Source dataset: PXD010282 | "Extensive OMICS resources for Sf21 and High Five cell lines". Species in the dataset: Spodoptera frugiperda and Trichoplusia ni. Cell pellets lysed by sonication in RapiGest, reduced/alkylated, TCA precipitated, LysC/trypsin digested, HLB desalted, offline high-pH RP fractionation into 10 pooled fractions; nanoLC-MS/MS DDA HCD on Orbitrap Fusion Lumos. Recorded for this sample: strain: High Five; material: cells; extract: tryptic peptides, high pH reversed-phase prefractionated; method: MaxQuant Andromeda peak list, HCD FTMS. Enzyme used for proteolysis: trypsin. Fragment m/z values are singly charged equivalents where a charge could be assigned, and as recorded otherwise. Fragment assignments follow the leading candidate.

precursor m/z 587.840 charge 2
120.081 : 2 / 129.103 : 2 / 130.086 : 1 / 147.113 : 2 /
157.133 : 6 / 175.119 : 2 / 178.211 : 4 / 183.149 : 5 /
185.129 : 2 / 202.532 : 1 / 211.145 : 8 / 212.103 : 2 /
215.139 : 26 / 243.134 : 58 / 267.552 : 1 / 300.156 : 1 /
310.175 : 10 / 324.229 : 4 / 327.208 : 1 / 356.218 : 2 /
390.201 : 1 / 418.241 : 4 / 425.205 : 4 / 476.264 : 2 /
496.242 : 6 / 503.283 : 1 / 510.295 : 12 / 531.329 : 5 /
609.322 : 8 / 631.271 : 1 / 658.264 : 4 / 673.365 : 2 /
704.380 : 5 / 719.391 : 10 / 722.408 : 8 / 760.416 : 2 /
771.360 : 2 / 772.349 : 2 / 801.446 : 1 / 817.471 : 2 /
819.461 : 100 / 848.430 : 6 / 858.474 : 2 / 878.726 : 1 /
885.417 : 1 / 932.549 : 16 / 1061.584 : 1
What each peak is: y7 = 819.461, b2 = 243.134, a2 = 215.139, y8 = 932.549, internal-PLLAD = 510.295, y2 = 310.175, y5 = 609.322, y6 = 722.408, internal-IP = 211.145, y4 = 496.242, internal-LA-CO = 157.133, internal-IP-CO = 183.149, y3 = 425.205, internal-IPL = 324.229, b3 = 356.218, y1-H2O = 129.103, internal-LA = 185.129, y1 = 147.113, y9 = 1061.584, internal-LAD = 300.156, y7-H2O = 801.446, y1-NH3 = 130.086
Candidate peptides:
1. LEIPLLADYK [0.99]
Bond coverage: 9 of 9
Residues the ladder does not order: none